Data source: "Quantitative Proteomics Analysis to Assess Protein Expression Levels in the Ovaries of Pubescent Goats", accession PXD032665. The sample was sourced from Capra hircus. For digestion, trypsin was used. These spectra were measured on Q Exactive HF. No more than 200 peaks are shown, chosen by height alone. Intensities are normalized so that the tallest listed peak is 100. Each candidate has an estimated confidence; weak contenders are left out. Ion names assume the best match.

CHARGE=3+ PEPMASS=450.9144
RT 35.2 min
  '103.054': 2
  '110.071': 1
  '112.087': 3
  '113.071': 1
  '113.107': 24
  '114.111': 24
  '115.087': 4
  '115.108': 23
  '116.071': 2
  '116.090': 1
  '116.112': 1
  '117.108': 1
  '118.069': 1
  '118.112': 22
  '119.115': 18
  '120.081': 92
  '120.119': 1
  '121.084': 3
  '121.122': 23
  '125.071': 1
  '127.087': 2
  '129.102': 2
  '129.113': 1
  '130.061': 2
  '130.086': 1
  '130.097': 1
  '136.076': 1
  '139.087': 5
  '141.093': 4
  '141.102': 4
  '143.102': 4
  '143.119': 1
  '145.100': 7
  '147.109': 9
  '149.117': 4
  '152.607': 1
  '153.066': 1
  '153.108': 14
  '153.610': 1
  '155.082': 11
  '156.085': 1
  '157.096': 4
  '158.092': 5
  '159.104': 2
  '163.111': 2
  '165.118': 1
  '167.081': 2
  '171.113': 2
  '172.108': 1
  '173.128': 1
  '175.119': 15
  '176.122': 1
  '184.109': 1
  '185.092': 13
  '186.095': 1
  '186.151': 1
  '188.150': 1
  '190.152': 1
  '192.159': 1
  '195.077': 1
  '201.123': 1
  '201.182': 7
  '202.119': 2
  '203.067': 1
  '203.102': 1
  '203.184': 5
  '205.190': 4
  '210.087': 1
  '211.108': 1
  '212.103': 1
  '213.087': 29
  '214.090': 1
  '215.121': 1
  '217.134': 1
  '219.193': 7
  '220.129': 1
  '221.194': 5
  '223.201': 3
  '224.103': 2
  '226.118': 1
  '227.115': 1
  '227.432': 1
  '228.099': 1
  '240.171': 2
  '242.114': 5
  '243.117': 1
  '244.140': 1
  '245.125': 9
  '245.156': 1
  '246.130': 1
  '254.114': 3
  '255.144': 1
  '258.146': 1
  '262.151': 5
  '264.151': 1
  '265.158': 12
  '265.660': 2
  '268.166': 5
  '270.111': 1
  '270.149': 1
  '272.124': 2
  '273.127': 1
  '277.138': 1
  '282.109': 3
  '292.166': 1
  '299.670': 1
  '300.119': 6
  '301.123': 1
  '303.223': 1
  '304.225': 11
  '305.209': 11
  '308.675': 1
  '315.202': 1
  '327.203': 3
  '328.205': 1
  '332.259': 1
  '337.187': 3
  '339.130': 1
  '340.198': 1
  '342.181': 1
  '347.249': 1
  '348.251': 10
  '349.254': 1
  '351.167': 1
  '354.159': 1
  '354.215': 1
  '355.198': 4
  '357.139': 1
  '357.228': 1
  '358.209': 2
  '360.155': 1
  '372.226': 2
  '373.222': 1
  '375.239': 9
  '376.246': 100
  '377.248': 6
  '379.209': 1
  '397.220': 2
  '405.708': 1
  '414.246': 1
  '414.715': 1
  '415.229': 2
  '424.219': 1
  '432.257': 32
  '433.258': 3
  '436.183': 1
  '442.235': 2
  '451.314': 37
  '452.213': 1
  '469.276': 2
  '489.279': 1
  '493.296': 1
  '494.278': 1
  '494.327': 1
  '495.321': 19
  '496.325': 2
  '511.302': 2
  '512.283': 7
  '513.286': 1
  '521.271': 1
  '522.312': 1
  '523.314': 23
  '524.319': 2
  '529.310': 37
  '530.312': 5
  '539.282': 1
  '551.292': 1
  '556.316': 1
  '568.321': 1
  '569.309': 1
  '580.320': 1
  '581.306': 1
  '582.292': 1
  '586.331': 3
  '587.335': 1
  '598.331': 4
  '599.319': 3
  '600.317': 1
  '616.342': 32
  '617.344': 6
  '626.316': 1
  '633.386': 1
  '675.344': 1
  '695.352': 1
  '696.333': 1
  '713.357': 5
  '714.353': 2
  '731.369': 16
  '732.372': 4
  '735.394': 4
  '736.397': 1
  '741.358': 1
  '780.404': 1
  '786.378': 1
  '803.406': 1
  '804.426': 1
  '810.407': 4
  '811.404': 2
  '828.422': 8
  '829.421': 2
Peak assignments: 112.087 [immonium R-NH3] | 113.107 [tag reporter] | 114.111 [tag reporter] | 115.108 [tag reporter] | 116.112 [tag reporter] | 117.108 [tag reporter] | 118.112 [tag reporter] | 119.115 [tag reporter] | 120.119 [tag reporter] | 121.122 [tag reporter] | 127.087 [internal-PG-CO] | 129.113 [immonium R] | 143.119 [internal-GL-CO] | 155.082 [internal-PG] | 156.085 [internal-PG iso1] | 157.096 [internal-SP-CO] | 158.092 [y1-NH3] | 167.081 [internal-SP-H2O] | 171.113 [internal-GL] | 173.128 [internal-LS-CO] | 175.119 [y1] | 176.122 [y1 iso1] | 185.092 [internal-SP] | 186.095 [internal-SP iso1] | 201.123 [internal-LS] | 203.067 [internal-DS] | 213.087 [internal-PD] | 214.090 [internal-PD iso1] | 224.103 [internal-SPG-H2O] | 242.114 [internal-SPG] | 243.117 [internal-SPG iso1] | 244.140 [y2-H2O] | 245.125 [y2-NH3] | 246.130 [y2-NH3 iso1] | 258.146 [internal-GLS] | 262.151 [y2] | 265.158 [y5++] | 265.660 [y5++ iso1] | 268.166 [internal-PGL] | 282.109 [internal-PDS-H2O] | 299.670 [y6-H2O++] | 300.119 [internal-PDS] | 301.123 [internal-PDS iso1] | 308.675 [y6++] | 348.251 [a1] | 349.254 [a1 iso1] | 355.198 [internal-SPGL] | 357.139 [internal-DSPG] | 357.228 [y3-H2O] | 358.209 [y3-NH3] | 360.155 [internal-FPD] | 375.239 [y3] | 376.246 [b1] | 377.248 [b1 iso1] | 405.708 [y8-H2O++] | 414.246 [y4-H2O] | 414.715 [y8++] | 415.229 [y4-NH3] | 432.257 [y4] | 433.258 [y4 iso1] | 495.321 [a2] | 496.325 [a2 iso1] | 511.302 [y5-H2O] | 512.283 [y5-NH3] | 513.286 [y5-NH3 iso1] | 523.314 [b2] | 524.319 [b2 iso1] | 529.310 [y5] | 530.312 [y5 iso1] | 598.331 [y6-H2O] | 599.319 [y6-NH3] | 600.317 [y6-NH3 iso1] | 616.342 [y6] | 617.344 [y6 iso1] | 713.357 [y7-H2O] | 714.353 [y7-H2O iso1] | 731.369 [y7] | 732.372 [y7 iso1] | 735.394 [b4] | 736.397 [b4 iso1] | 804.426 [b5-H2O] | 810.407 [y8-H2O] | 811.404 [y8-H2O iso1] | 828.422 [y8] | 829.421 [y8 iso1]
Top candidate: [iTRAQ8plex]-AFPDSPGLSR
Probability: 0.99
Modifications: an iTRAQ 8-plex tag on the N-terminus | Precursor error: -2.4 ppm | Cleavages seen: 9 of 9 | Protein: Sepiapterin reductase (SPR, A0A452FWA7) | Protein positions: 147-156 | Order taken from the database: none